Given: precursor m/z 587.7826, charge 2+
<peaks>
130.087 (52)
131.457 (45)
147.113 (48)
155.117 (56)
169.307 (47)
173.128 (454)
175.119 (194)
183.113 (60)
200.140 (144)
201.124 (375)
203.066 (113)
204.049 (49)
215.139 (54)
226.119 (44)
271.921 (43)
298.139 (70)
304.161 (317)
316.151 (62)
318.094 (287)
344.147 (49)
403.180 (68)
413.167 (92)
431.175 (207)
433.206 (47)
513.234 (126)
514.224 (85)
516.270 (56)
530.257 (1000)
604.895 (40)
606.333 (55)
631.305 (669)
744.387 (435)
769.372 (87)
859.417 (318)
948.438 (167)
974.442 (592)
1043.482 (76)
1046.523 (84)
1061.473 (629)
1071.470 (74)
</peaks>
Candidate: LSDDLTPEER
Probability correct: 99%
Modified residues: none
Error: -0.6 ppm
Cleavages seen: 9 of 9
Taxon: Ramazzottius varieornatus
Precursor neutral mass: 1173.551 Da
Stretches of unproven order: none
Marked peaks:
173.13,a2
175.12,y1
183.11,b2-H2O
201.12,b2
203.07,int(SD)
215.14,int(LT)
298.14,b3-H2O
304.16,y2
316.15,b3
318.09,int(SDD)
344.15,int(DDL)
403.18,a4
413.17,b4-H2O
431.18,b4
433.21,y3
513.23,y4-NH3
530.26,y4
631.31,y5
744.39,y6
859.42,y7
974.44,y8
1061.47,y9

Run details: Species in the dataset: Ramazzottius varieornatus and Hypsibius exemplaris. Proteins were digested with trypsin. The mass spectrometer used was Orbitrap Exploris 480, with HCD as the fragmentation method.